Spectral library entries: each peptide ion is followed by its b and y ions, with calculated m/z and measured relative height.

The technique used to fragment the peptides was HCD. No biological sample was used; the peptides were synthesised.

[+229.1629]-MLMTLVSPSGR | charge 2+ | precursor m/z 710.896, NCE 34
175.119,300 y1
232.140,60 y2
319.172,20 y3
361.211,999 b1
416.225,310 y4
474.295,659 b2
503.257,290 y5
602.326,230 y6
605.335,410 b3
706.383,490 b4
715.410,220 y7
816.457,390 y8
819.467,500 b5
918.535,420 b6
947.498,450 y9
1005.567,350 b7
1060.582,509 y10
1189.652,20 b9
1246.674,60 b10

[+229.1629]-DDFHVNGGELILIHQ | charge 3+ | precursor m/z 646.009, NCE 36
147.076,200 y1
284.135,569 y2
345.197,50 b1
372.679,519 b4++
397.219,80 y3
422.214,90 b5++
460.224,420 b2
479.235,120 b6++
507.746,80 b7++
510.303,90 y4
536.256,110 b8++
600.778,999 b9++
607.292,659 b3
623.388,50 y5
657.320,859 b10++
713.862,230 b11++
736.472,30 y6
744.351,240 b4
770.404,40 b12++
843.420,70 b5
979.557,20 y9
1093.600,50 y10

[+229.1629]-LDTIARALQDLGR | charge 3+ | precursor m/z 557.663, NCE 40
175.119,370 y1
232.140,80 y2
343.254,90 b1
345.224,999 y3
450.279,110 b6++
458.281,390 b2
460.251,110 y4
464.770,20 y8++
485.798,40 b7++
500.288,20 y9++
542.340,80 b8++
556.830,20 y10++
559.329,410 b3
588.310,160 y5
606.369,120 b9++
607.354,340 y11++
663.883,829 b10++
664.868,220 y12++
672.413,260 b4
701.394,160 y6
720.425,40 b11++
743.450,110 b5
748.935,100 b12++
772.431,260 y7

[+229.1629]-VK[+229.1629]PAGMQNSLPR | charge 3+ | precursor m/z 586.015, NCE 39
175.119,300 y1
272.172,400 y2
329.239,549 b1
343.752,849 b2++
385.256,90 y3
392.278,50 b3++
427.797,280 b4++
456.308,470 b5++
472.288,130 y4
521.828,519 b6++
535.774,50 y10++
585.857,679 b7++
642.879,729 b8++
686.395,789 b9++
686.497,90 b2
714.389,889 y6
742.937,140 b10++
845.430,80 y7
902.451,210 y8
911.608,50 b5
973.488,130 y9
1042.648,40 b6
1070.541,999 y10
1284.750,20 b8
1427.799,20 y11

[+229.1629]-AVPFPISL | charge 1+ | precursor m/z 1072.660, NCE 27
301.207,130 b1
400.276,999 b2
429.271,300 y4
497.328,40 b3
576.339,30 y5
644.397,539 b4
673.392,450 y6
741.450,20 b5
772.460,90 y7
854.534,200 b6
941.566,90 b7

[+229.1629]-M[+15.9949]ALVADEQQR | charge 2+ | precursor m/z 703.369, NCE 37
175.119,340 y1
303.178,60 y2
377.206,120 b1
431.236,270 y3
448.243,80 b2
560.279,999 y4
660.395,110 b4
675.306,80 y5
731.432,50 b5
746.343,200 y6
845.411,220 y7
846.459,130 b6
958.495,200 y8
975.502,40 b7
1029.532,370 y9
1103.560,20 b8
1231.619,10 b9

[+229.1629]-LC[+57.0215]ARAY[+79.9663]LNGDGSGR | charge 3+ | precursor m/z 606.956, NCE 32
175.119,150 y1
232.140,30 y2
343.254,40 b1
365.715,200 b4++
376.194,899 y4
401.234,40 b5++
491.221,20 y5
503.285,50 b2
522.749,60 b6++
548.242,130 y6
579.291,60 b7++
636.312,120 b8++
658.791,20 y12++
662.285,130 y7
664.823,80 b9++
722.336,999 b10++
738.806,60 y13++
750.847,70 b11++
775.369,30 y8
794.363,30 b12++
822.874,90 b13++
1018.399,20 y9
1089.436,70 y10

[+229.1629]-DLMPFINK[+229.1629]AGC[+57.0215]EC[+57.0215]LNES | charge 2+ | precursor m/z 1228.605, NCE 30
345.197,420 b1
458.281,260 b2
589.322,999 b3
709.418,80 b8++
744.936,90 b9++
773.447,60 b10++
833.443,100 b5
853.462,60 b11++
917.983,210 b12++
934.448,110 y14++
946.527,170 b6
997.999,230 b13++
1054.541,200 b14++
1060.570,70 b7
1111.562,310 b15++
1176.083,719 b16++
1417.828,60 b8
1510.683,80 y11
1867.888,190 y14

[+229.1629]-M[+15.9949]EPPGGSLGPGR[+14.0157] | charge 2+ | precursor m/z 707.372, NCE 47
189.135,929 y1
246.156,50 y2
343.209,200 y3
377.206,190 b1
400.230,370 y4
406.225,140 y9++
454.751,130 y10++
506.248,160 b2
513.314,180 y5
600.346,60 y6
603.301,60 b3
657.368,130 y7
714.389,300 y8
811.442,430 y9
814.397,30 b6
908.495,999 y10
1037.537,110 y11

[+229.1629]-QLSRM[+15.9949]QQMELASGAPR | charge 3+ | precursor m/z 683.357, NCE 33
175.119,603 y1
272.172,509 y2
343.209,113 y3
357.727,509 b4++
358.229,735 b1
400.230,339 y4
431.244,94 b5++
471.313,283 b2
487.262,716 y5
530.266,38 y10++
558.299,792 y6
559.303,264 b7++
594.296,38 y11++
624.823,189 b8++
671.383,999 y7
689.344,679 b9++
745.886,226 b10++
781.405,226 b11++
789.380,57 y14++
800.426,490 y8
824.921,113 b12++
845.922,170 y15++
853.432,339 b13++
888.950,490 b14++
931.467,170 y9
937.477,75 b15++
1059.525,57 y10

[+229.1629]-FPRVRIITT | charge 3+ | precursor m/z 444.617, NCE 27
120.066,999 y1
221.113,625 y2
315.700,500 b3++
443.285,333 b5++
478.306,167 y8++
499.827,208 b6++
556.369,208 b7++
603.382,167 y5
606.893,208 b8++
702.451,458 y6
998.646,83 b6